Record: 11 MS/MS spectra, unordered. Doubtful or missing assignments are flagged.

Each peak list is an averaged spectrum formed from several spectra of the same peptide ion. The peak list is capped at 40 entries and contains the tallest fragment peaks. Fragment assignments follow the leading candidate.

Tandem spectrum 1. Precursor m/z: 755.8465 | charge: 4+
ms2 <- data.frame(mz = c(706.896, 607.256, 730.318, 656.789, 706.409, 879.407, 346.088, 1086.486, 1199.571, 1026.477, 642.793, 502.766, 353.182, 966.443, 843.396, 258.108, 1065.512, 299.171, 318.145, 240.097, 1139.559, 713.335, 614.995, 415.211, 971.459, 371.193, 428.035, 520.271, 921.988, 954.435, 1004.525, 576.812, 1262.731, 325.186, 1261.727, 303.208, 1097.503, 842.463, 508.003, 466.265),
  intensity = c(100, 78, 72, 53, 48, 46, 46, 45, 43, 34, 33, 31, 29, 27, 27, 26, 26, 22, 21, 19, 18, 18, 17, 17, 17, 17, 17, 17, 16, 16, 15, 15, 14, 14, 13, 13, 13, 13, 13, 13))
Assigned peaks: 299.171 (b3) | 318.145 (PGY internal) | 325.186 (NLP internal) | 415.211 (y3) | 730.318 (y6) | 843.396 (y7) | 954.435 (y8-NH3) | 971.459 (y8) | 1086.486 (y9) | 1199.571 (y10)
Peptide: ANLPGYLGNC(cam)H(ph)SSGTVILDQLGEEHMK, probability 90%
Monoisotopic mass: 3019.3569 Da; Backbone bonds with an ion: 7 of 26

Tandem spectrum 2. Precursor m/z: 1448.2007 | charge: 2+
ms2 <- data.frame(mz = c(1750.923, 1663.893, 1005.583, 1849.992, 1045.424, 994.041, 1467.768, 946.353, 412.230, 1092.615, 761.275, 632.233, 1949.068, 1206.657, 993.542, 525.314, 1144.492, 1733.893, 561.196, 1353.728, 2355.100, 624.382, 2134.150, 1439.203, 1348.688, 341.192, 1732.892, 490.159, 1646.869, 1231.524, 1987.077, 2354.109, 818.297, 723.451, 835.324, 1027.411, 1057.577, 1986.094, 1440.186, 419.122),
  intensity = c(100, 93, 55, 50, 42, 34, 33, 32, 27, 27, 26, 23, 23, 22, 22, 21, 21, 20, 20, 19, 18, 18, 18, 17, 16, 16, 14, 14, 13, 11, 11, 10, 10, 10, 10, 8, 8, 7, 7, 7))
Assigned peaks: 341.192 (y3) | 412.230 (y4) | 419.122 (C(cam)EE internal) | 490.159 (b4) | 525.314 (y5) | 561.196 (b5) | 624.382 (y6) | 632.233 (b6) | 723.451 (y7) | 761.275 (b7) | 818.297 (b8) | 946.353 (b9) | 1005.583 (y10) | 1027.411 (b10-H2O) | 1045.424 (b10) | 1092.615 (y11) | 1144.492 (b11) | 1206.657 (y12) | 1231.524 (b12) | 1353.728 (y13) | 1439.203 (precursor-H2O²⁺) | 1646.869 (y16-H2O) | 1733.893 (y17-H2O)
Peptide: AC(cam)EEAAEGQVVSPVN(deam)FNSPGQVVIAGHK, probability 98%
Monoisotopic mass: 2894.3869 Da; Backbone bonds with an ion: 18 of 27

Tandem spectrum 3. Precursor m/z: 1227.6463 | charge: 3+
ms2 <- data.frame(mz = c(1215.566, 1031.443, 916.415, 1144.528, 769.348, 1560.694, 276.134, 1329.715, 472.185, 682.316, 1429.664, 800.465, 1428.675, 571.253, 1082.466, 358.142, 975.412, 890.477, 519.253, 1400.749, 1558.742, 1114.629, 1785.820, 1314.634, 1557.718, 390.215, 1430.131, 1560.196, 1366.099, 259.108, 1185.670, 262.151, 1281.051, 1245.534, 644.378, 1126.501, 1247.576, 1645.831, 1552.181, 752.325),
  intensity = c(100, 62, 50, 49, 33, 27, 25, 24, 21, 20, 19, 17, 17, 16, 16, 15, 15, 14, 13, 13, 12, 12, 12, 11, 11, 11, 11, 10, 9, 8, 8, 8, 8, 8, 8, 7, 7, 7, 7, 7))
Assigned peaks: 644.378 (y5) | 800.465 (y7) | 1114.629 (y10) | 1185.670 (y11) | 1329.715 (y13) | 1400.749 (y14) | 1645.831 (y17)
Peptide: AAVAFLGTAIDAGHTN(deam)VLALQSSAAGSATNVGVQILDR, probability 60%

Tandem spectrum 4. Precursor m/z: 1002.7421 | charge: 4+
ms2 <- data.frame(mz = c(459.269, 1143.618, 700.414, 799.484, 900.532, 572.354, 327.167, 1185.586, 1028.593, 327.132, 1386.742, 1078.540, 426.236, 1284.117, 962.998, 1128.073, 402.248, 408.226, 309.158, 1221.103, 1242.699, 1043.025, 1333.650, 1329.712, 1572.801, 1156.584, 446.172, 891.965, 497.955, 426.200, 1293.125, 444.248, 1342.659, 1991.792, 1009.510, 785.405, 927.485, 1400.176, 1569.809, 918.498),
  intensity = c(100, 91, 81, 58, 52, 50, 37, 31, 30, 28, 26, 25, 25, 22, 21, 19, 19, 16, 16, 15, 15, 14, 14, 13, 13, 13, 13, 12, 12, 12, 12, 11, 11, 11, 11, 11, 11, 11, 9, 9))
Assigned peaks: 327.167 (b4-H2O) | 402.248 (y3) | 426.236 (b5-H2O) | 444.248 (b5) | 459.269 (y4) | 572.354 (y5) | 785.405 (b16²⁺) | 891.965 (b18²⁺) | 927.485 (b19²⁺) | 962.998 (b20²⁺) | 1009.510 (b11) | 1043.025 (b21²⁺) | 1078.540 (b22²⁺) | 1128.073 (b23²⁺) | 1156.584 (b12) | 1569.809 (b16)
Peptide: AATTVNGGTVHFKGEVVNAAC(cam)AVNMNSVDQT(ph)VLLGQVR, probability 85%
Monoisotopic mass: 4006.9394 Da; Backbone bonds with an ion: 13 of 37

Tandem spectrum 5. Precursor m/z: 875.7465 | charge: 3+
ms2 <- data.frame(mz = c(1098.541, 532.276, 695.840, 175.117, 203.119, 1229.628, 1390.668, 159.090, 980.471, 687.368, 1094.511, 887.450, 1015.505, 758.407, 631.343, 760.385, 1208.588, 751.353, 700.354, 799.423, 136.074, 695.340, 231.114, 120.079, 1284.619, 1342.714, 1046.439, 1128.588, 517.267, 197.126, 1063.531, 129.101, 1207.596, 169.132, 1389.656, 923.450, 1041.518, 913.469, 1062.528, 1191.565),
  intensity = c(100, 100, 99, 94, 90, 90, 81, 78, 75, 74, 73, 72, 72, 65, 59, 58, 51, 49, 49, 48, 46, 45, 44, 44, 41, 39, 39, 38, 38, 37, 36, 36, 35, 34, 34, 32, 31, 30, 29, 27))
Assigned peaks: 136.074 (immonium Y) | 175.117 (y1) | 532.276 (y6) | 631.343 (y7) | 760.385 (y8) | 923.450 (y9) | 980.471 (y10) | 1094.511 (y11) | 1207.596 (y12) | 1208.588 (y12+i)
Peptide: AAPENAVAN(deam)AYDMVINGYEVGGGSVR, probability 40% or AAPEN(deam)AVANAYDMVINGYEVGGGSVR, probability 40% or AAPENAVANAYDMVIN(deam)GYEVGGGSVR, probability 5%

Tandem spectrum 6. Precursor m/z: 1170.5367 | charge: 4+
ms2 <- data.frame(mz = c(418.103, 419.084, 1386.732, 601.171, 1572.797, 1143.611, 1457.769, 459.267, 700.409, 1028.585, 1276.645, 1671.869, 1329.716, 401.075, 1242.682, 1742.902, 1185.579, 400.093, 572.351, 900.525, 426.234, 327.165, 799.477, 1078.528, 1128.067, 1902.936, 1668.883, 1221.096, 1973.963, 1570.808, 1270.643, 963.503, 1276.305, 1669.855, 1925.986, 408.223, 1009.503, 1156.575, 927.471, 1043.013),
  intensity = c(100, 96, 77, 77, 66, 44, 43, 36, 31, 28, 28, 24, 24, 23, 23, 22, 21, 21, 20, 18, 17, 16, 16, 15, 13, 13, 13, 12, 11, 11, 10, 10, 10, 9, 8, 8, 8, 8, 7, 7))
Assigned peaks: 459.267 (y4) | 572.351 (y5) | 700.409 (y6) | 799.477 (y7) | 900.525 (y8) | 1028.585 (y9) | 1143.611 (y10) | 1242.682 (y11) | 1329.716 (y12) | 1386.732 (y13) | 1457.769 (y14) | 1572.797 (y15) | 1671.869 (y16) | 1742.902 (y17) | 1902.936 (y18) | 1973.963 (y19)
Peptide: AALAET(ph)T(ph)PTTVNGGT(ph)VHFKGEVVNAAC(cam)AVDAGSVDQTVQLGQVR, probability 15% or AALAET(ph)T(ph)PTT(ph)VNGGTVHFKGEVVNAAC(cam)AVDAGSVDQTVQLGQVR, probability 15% or AALAET(ph)T(ph)PT(ph)TVNGGTVHFKGEVVNAAC(cam)AVDAGSVDQTVQLGQVR, probability 10% or AALAETT(ph)PTT(ph)VNGGT(ph)VHFKGEVVNAAC(cam)AVDAGSVDQTVQLGQVR, probability 10%

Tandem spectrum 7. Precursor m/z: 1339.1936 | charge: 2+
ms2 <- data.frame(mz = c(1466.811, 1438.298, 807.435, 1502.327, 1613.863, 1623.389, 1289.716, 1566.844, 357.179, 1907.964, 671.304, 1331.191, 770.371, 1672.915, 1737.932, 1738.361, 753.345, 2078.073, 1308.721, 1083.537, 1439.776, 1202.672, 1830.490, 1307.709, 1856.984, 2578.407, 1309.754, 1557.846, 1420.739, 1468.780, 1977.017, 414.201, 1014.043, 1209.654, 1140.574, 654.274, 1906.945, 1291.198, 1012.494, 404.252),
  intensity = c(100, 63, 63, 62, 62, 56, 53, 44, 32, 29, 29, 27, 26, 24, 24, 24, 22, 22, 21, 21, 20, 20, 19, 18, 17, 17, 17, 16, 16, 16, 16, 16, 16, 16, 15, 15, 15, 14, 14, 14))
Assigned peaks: 1289.716 (y11-H2O) | 1307.709 (y11) | 1308.721 (y11+i) | 1977.017 (y17) | 2078.073 (y18)
Peptide: AMVQGITQN(deam)NAQIVFEALMSNLRK, probability 20% or AMVQGITQNNAQIVFEALMSN(deam)LRK, probability 20% or AMVQGITQNN(deam)AQIVFEALMSNLRK, probability 15%

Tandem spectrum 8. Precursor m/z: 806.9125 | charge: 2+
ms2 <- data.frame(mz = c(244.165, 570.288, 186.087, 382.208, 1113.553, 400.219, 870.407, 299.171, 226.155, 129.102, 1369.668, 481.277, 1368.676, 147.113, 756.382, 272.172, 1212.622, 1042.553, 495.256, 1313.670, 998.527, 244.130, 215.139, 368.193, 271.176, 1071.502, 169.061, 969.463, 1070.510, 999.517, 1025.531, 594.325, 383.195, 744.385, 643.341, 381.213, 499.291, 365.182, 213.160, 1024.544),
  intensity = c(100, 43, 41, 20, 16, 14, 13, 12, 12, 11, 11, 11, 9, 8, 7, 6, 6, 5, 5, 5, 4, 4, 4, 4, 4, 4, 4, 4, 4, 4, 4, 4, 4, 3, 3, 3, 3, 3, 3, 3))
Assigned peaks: 129.102 (y1-H2O) | 147.113 (y1) | 169.061 (b2-NH3) | 186.087 (b2) | 215.139 (IT internal) | 226.155 (y2-H2O) | 244.130 (N(deam)K internal) | 244.165 (y2) | 271.176 (a3) | 299.171 (b3) | 382.208 (b4-H2O) | 383.195 (b4-NH3) | 400.219 (b4) | 481.277 (b5-H2O) | 499.291 (b5) | 570.288 (y5) | 756.382 (y7) | 999.517 (y9) | 1025.531 (b10-H2O) | 1369.668 (b13)
Peptide: ANITVN(deam)KN(deam)SVPNDPK, probability 95%
Monoisotopic mass: 1611.8104 Da; Backbone bonds with an ion: 9 of 14

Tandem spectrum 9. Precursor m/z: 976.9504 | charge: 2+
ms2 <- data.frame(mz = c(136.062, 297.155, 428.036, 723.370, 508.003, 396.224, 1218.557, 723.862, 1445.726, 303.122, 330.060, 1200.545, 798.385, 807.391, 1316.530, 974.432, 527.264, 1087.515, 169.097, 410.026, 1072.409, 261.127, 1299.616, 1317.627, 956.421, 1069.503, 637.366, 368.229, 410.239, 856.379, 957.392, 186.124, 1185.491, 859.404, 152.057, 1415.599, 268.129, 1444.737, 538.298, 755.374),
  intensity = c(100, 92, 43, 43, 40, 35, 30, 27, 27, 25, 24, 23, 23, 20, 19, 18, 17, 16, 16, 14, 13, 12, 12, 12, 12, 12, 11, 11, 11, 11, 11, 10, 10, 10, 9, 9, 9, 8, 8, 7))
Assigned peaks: 410.239 (b5) | 538.298 (b6) | 637.366 (b7) | 856.379 (y15²⁺) | 1072.409 (y9) | 1185.491 (y10) | 1316.530 (y11) | 1415.599 (y12)
Peptide: AGLPAQVMIDFSH(ph)ANSSK, probability 90%
Monoisotopic mass: 1951.8863 Da; Backbone bonds with an ion: 6 of 17

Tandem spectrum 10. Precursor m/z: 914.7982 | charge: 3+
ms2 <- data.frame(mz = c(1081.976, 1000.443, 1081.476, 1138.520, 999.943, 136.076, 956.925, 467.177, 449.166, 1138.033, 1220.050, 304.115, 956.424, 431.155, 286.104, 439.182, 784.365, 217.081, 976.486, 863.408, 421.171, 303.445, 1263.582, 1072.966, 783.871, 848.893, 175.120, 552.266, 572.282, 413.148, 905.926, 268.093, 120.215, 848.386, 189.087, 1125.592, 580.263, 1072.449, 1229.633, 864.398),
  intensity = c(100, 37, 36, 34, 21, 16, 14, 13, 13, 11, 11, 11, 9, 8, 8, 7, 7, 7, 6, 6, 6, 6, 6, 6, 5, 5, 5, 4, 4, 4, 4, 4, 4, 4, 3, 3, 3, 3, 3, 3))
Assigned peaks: 905.926 (b16-H2O²⁺) | 1125.592 (b10) | 1229.633 (y12)
Peptide: AM(ox)EAPLRQIVLN(deam)C(cam)GEEPSVVANTVK, probability 55% or GRGGDHSILGAQDVVHFAELHGLNSR, probability 5% or AM(ox)EAPLRQIVLNC(cam)GEEPSVVAN(deam)TVK, probability 5%

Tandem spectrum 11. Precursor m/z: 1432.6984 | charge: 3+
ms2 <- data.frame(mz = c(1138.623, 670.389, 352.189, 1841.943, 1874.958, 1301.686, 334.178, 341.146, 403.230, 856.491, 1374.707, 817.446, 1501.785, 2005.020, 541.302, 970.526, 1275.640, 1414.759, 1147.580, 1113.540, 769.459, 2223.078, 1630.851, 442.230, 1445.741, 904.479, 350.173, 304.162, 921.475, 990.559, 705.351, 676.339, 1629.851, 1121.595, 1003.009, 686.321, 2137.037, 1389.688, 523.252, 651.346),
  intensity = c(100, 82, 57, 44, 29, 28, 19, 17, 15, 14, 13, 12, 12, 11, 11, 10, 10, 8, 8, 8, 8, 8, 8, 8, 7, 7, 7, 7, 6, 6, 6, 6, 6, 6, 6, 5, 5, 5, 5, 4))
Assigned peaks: 304.162 (y2) | 334.178 (AVY internal) | 341.146 (PDQ internal) | 403.230 (y3) | 442.230 (b5) | 541.302 (b6) | 651.346 (y12²⁺) | 670.389 (y6) | 769.459 (y7) | 817.446 (b8) | 856.491 (y8) | 904.479 (b9) | 921.475 (y17²⁺) | 970.526 (y9) | 1003.009 (y18²⁺) | 1121.595 (y11-NH3) | 1138.623 (y11) | 1147.580 (b11) | 1301.686 (y12) | 1414.759 (y13) | 1629.851 (y15) | 1630.851 (y15+i) | 1841.943 (y17) | 2005.020 (y18) | 2223.078 (y20)
Peptide: AGIEAVYLSGWQ(deam)VAADAN(deam)LAASMYPDQSLYPANSVPAVVER, probability 75% or AGIEAVYLSGWQVAADAN(deam)LAASMYPDQ(deam)SLYPANSVPAVVER, probability 15%

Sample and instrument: Origin (species): Escherichia coli. Fragmentation | HCD.